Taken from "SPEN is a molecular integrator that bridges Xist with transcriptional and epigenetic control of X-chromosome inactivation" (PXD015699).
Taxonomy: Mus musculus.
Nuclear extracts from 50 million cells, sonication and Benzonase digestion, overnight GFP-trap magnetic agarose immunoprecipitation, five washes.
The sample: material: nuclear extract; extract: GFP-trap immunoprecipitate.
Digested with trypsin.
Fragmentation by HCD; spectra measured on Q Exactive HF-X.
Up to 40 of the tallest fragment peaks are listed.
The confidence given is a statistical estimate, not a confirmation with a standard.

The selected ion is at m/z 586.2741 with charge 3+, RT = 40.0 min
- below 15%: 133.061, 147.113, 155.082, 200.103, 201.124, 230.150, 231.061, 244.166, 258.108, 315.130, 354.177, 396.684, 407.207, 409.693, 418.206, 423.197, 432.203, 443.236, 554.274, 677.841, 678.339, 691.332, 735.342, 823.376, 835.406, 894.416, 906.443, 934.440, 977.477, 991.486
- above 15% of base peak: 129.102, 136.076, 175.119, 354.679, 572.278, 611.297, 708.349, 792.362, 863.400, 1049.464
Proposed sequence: ASRQEYGAADPGFTMR
Chance of being right: 99%
PTMs: none | Monoisotopic mass: 1755.7999 Da | Mass error: +0.3 ppm | Backbone bonds with an ion: 11 of 15 | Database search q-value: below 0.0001 | Precursor neutral mass: 1755.800 Da
Labelled peaks: 136.08 -> imm Y, 155.08 -> internal PG, 175.12 -> y1, 200.10 -> internal GAA, 258.11 -> internal QE, 315.13 -> internal GAAD, 354.68 -> y6 2+, 396.68 -> b7 2+, 407.21 -> y3, 423.20 -> b8-H2O 2+, 432.20 -> b8 2+, 443.24 -> b4, 554.27 -> y4, 572.28 -> b5, 611.30 -> y5, 708.35 -> y6, 735.34 -> b6, 792.36 -> b7, 823.38 -> y7, 835.41 -> a8, 863.40 -> b8, 894.42 -> y8, 906.44 -> a9, 934.44 -> b9, 1049.46 -> b10